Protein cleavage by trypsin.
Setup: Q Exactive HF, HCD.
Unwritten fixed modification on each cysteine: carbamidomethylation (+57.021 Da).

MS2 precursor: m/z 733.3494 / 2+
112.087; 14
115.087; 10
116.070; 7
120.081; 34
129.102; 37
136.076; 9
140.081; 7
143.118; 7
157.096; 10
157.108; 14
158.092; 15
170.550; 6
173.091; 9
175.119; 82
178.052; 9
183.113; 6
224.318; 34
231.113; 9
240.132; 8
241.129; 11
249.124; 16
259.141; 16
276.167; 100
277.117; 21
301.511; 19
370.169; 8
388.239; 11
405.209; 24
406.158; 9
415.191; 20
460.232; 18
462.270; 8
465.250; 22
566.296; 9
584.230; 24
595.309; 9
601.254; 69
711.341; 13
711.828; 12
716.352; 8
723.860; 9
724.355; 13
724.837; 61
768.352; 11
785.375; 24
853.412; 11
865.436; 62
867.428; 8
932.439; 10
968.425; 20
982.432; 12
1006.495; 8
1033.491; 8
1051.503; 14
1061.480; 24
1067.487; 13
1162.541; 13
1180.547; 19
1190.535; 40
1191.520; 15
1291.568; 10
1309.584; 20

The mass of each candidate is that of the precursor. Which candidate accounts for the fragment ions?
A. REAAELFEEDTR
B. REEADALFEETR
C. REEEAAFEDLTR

Answer: B

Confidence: 99%
What each peak is: [(112.087, "imm R-NH3"), (120.081, "imm F"), (157.108, "y1-H2O"), (158.092, "y1-NH3"), (175.119, "y1"), (249.124, "internal-FE-CO"), (259.141, "y2-NH3"), (276.167, "y2"), (277.117, "internal-FE"), (405.209, "y3"), (406.158, "internal-FEE"), (415.191, "b3"), (584.230, "b5-NH3"), (601.254, "b5"), (724.355, "precursor-H2O 2+"), (724.837, "precursor-NH3 2+"), (768.352, "b7-NH3"), (785.375, "b7"), (865.436, "y7"), (932.439, "b8"), (1033.491, "y9-H2O"), (1051.503, "y9"), (1061.480, "b9"), (1162.541, "y10-H2O"), (1180.547, "y10"), (1190.535, "b10"), (1291.568, "b11"), (1309.584, "y11")]